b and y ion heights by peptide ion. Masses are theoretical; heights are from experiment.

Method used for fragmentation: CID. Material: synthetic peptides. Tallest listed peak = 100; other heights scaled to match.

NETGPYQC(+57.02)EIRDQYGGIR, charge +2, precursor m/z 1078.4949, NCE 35
345.140 [1] <b3+>
402.162 [2] <b4+>
402.246 [2] <y4+>
499.215 [1] <b5+>
539.294 [1] <y9++>
565.309 [6] <y5+>
662.278 [2] <b6+>
683.830 [3] <y11++>
693.368 [72] <y6+>
732.315 [1] <b12++>
790.337 [7] <b7+>
796.344 [1] <b13++>
808.395 [15] <y7+>
877.876 [13] <b14++>
877.918 [13] <y14++>
906.386 [21] <b15++>
906.428 [21] <y15++>
934.897 [5] <b16++>
950.367 [4] <b8+>
956.952 [100] <y16++>
964.496 [7] <y8+>
1021.473 [12] <y17++>
1192.494 [3] <b10+>
1206.623 [1] <y10+>
1348.595 [7] <b11+>
1366.653 [11] <y11+>
1463.622 [96] <b12+>
1494.712 [1] <y12+>
1591.681 [2] <b13+>
1657.775 [1] <y13+>
1754.744 [5] <b14+>
1754.828 [5] <y14+>
1811.765 [3] <b15+>
1811.849 [3] <y15+>
1868.787 [1] <b16+>
1981.871 [9] <b17+>

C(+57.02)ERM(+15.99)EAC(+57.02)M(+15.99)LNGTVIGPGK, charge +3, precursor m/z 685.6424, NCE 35
204.134 [2] <y2+>
236.150 [2] <y5++>
290.081 [3] <b2+>
297.112 [4] <b4++>
301.187 [14] <y3+>
336.208 [2] <y7++>
358.208 [49] <y4+>
361.633 [3] <b5++>
397.152 [14] <b6++>
421.740 [9] <y9++>
446.182 [20] <b3+>
471.293 [35] <y5+>
477.167 [13] <b7++>
478.282 [2] <y10++>
550.685 [33] <b8++>
570.361 [15] <y6+>
593.217 [41] <b4+>
607.227 [64] <b9++>
631.815 [29] <y12++>
664.249 [66] <b10++>
667.334 [100] <y13++>
671.409 [16] <y7+>
722.260 [8] <b5+>
728.430 [50] <y8+>
792.817 [11] <b13++>
793.297 [28] <b6+>
805.373 [2] <y15++>
842.473 [64] <y9+>
849.359 [35] <b14++>
877.870 [13] <b15++>
883.423 [7] <y16++>
926.396 [1] <b16++>
953.327 [18] <b7+>
955.557 [27] <y10+>
1100.363 [3] <b8+>
1102.593 [5] <y11+>
1213.447 [3] <b9+>
1262.623 [1] <y12+>
1327.490 [1] <b10+>
1333.660 [1] <y13+>

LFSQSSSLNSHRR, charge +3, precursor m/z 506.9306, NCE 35
166.114 [1] <y2++>
175.119 [1] <y1+>
261.160 [9] <b2+>
278.159 [1] <y4++>
331.220 [1] <y2+>
335.181 [1] <y5++>
348.192 [1] <b3+>
435.239 [2] <y7++>
468.279 [1] <y3+>
476.250 [2] <b4+>
478.755 [6] <y8++>
522.271 [6] <y9++>
555.311 [1] <y4+>
563.282 [1] <b5+>
586.300 [5] <y10++>
594.786 [1] <b11++>
629.816 [100] <y11++>
669.354 [1] <y5+>
672.836 [1] <b12++>
703.350 [8] <y12++>
737.346 [1] <b7+>
782.438 [1] <y6+>
850.430 [1] <b8+>
869.470 [1] <y7+>
964.473 [1] <b9+>
1051.505 [1] <b10+>

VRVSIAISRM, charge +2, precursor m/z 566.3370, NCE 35
256.177 [9] <b2+>
278.184 [1] <b5++>
289.160 [10] <y5++>
306.159 [3] <y2+>
355.245 [6] <b3+>
370.245 [3] <b7++>
389.218 [6] <y7++>
393.191 [13] <y3+>
413.761 [4] <b8++>
442.277 [8] <b4+>
491.811 [100] <b9++>
506.276 [13] <y4+>
555.361 [15] <b5+>
577.313 [16] <y5+>
626.398 [16] <b6+>
690.397 [11] <y6+>
739.482 [31] <b7+>
777.429 [24] <y7+>
826.515 [11] <b8+>
876.497 [37] <y8+>
982.616 [5] <b9+>
1032.598 [1] <y9+>

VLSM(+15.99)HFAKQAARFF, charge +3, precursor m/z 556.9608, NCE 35
166.086 [1] <y1+>
213.160 [3] <b2+>
235.132 [1] <y3++>
300.192 [1] <b3+>
306.169 [1] <y5++>
313.155 [1] <y2+>
366.181 [1] <b6++>
370.198 [2] <y6++>
434.245 [2] <y7++>
447.227 [1] <b4+>
465.747 [3] <b8++>
469.256 [3] <y3+>
469.764 [3] <y8++>
529.776 [11] <b9++>
540.293 [10] <y4+>
543.298 [5] <y9++>
565.295 [1] <b10++>
584.286 [1] <b5+>
600.813 [1] <b11++>
611.330 [10] <y5+>
678.864 [1] <b12++>
685.345 [4] <y11++>
728.861 [100] <y12++>
731.354 [3] <b6+>
739.389 [7] <y6+>
752.398 [2] <b13++>
785.403 [13] <y13++>
802.392 [5] <b7+>
867.484 [1] <y7+>
930.487 [3] <b8+>
938.521 [1] <y8+>
1085.589 [1] <y9+>

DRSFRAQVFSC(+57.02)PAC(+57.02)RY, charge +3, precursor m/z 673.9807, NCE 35
272.135 [8] <b2+>
285.129 [1] <y4++>
331.672 [14] <b5++>
333.655 [12] <y5++>
338.182 [8] <y2+>
359.167 [4] <b3+>
367.191 [6] <b6++>
413.670 [15] <y6++>
431.220 [11] <b7++>
457.186 [5] <y7++>
480.754 [17] <b8++>
498.213 [13] <y3+>
506.236 [9] <b4+>
554.288 [14] <b9++>
569.250 [26] <y4+>
580.255 [15] <y9++>
597.804 [20] <b10++>
644.284 [8] <y10++>
662.337 [37] <b5+>
666.303 [99] <y5+>
677.820 [14] <b11++>
679.803 [3] <y11++>
726.346 [7] <b12++>
733.374 [6] <b6+>
761.865 [75] <b13++>
826.333 [45] <y6+>
831.387 [32] <y13++>
841.880 [22] <b14++>
861.433 [6] <b7+>
874.903 [100] <y14++>
913.365 [67] <y7+>
919.930 [16] <b15++>
960.501 [3] <b8+>
1060.434 [38] <y8+>
1107.569 [1] <b9+>
1159.502 [10] <y9+>
1194.601 [1] <b10+>
1287.561 [2] <y10+>
1354.632 [1] <b11+>
1358.598 [6] <y11+>
1682.753 [1] <b14+>

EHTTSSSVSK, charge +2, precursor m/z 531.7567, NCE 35
234.145 [10] <y2+>
254.142 [2] <y5++>
267.109 [44] <b2+>
322.138 [6] <b6++>
333.213 [2] <y3+>
348.182 [1] <y7++>
365.654 [1] <b7++>
368.156 [16] <b3+>
415.188 [8] <b8++>
420.245 [7] <y4+>
458.704 [11] <b9++>
467.235 [30] <y9++>
469.204 [6] <b4+>
507.277 [18] <y5+>
556.236 [3] <b5+>
594.309 [26] <y6+>
643.268 [4] <b6+>
695.357 [46] <y7+>
730.300 [2] <b7+>
796.405 [100] <y8+>
829.369 [3] <b8+>
916.401 [5] <b9+>
933.464 [1] <y9+>

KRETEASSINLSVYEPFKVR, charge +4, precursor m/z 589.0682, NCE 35
175.119 [4] <y1+>
183.788 [1] <y4+++>
215.450 [2] <b5+++>
216.139 [1] <y5+++>
239.129 [1] <b6+++>
258.150 [2] <b4++>
259.154 [1] <y6+++>
268.140 [2] <b7+++>
274.187 [2] <y2+>
275.179 [1] <y4++>
285.203 [3] <b2+>
297.151 [4] <b8+++>
313.508 [3] <y7+++>
322.672 [8] <b5++>
323.705 [18] <y5++>
346.531 [2] <y8+++>
358.190 [6] <b6++>
375.541 [6] <y9+++>
388.227 [2] <y6++>
401.706 [8] <b7++>
402.282 [10] <y3+>
413.236 [5] <y10+++>
414.246 [6] <b3+>
445.222 [14] <b8++>
469.758 [15] <y7++>
472.588 [10] <b13+++>
501.764 [12] <b9++>
515.294 [10] <b4+>
519.293 [16] <y8++>
526.942 [9] <b14+++>
546.966 [6] <y14+++>
549.351 [11] <y4+>
558.786 [9] <b10++>
562.809 [100] <y9++>
569.956 [26] <b15+++>
602.307 [8] <b16+++>
613.660 [11] <y16+++>
615.328 [23] <b11++>
619.351 [37] <y10++>
644.336 [8] <b5+>
646.404 [47] <y5+>
647.342 [23] <y17+++>
651.330 [7] <b17+++>
658.844 [17] <b12++>
676.372 [93] <y11++>
690.357 [10] <y18+++>
708.378 [29] <b13++>
715.373 [15] <b6+>
727.051 [3] <b19+++>
732.914 [31] <y12++>
742.390 [16] <y19+++>
775.446 [14] <y6+>
776.430 [47] <y13++>
789.910 [9] <b14++>
802.405 [7] <b7+>
819.946 [58] <y14++>
854.431 [14] <b15++>
855.465 [18] <y15++>
889.437 [5] <b8+>
919.986 [3] <y16++>
938.509 [15] <y7+>
970.510 [1] <y17++>
976.492 [2] <b17++>
1002.521 [5] <b9+>
1037.578 [4] <y8+>
1040.539 [1] <b18++>
1116.564 [1] <b10+>
1124.610 [3] <y9+>
1237.694 [1] <y10+>
1316.680 [1] <b12+>
1351.737 [1] <y11+>
1464.821 [1] <y12+>

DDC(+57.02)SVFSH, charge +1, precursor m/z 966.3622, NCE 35
390.177 [51] <y3+>
391.092 [9] <b3+>
478.124 [6] <b4+>
489.246 [12] <y4+>
576.278 [11] <y5+>
577.192 [16] <b5+>
724.261 [26] <b6+>
736.308 [100] <y6+>
811.293 [34] <b7+>
851.335 [63] <y7+>

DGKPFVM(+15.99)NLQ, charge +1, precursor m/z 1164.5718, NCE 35
374.203 [1] <y3+>
398.203 [1] <b4+>
521.239 [2] <y4+>
545.272 [7] <b5+>
620.307 [4] <y5+>
644.340 [30] <b6+>
767.376 [1] <y6+>
791.376 [13] <b7+>
864.428 [100] <y7+>
905.419 [12] <b8+>
992.523 [13] <y8+>
1018.503 [78] <b9+>
1049.545 [83] <y9+>